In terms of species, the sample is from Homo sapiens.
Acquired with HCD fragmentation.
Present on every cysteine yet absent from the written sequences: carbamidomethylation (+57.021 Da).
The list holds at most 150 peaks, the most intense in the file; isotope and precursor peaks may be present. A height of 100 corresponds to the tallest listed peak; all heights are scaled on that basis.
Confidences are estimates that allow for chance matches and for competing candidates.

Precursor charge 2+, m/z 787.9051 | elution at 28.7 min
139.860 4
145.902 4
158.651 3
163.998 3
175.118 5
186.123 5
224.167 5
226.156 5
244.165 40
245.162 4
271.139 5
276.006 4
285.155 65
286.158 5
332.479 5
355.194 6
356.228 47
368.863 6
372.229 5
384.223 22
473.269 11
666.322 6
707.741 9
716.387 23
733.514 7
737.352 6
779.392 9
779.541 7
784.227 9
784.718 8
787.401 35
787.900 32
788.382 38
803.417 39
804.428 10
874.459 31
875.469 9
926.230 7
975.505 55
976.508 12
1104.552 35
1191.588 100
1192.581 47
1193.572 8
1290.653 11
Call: LGNVSETASGSVTQPK
How sure: 99%
Modifications: none | Formula: C65H111N19O26 | Error: +0.6 ppm | Explained intensity: 71% | Backbone bonds with an ion: 10 of 15 | Species: Homo sapiens | Measured neutral mass: 1573.796 Da
Fragment ions: y(12) at 1191.588, b(3) at 285.155, y(10) at 975.505, a(4) at 356.228, y(2) at 244.165, y(8) at 803.417, y(11) at 1104.552, p++ at 787.900, y(9) at 874.459, y(7) at 716.387, b(4) at 384.223, y(10) M+1 at 976.508, y(13) at 1290.653, y(4) at 473.269, y(8) M+1 at 804.428, p-NH3++ at 779.392, y(9) M+1 at 875.469, y(3)-NH3 at 355.194, b(3) M+1 at 286.158, y(3) at 372.229, int GNV at 271.139, y(2)-H2O at 226.156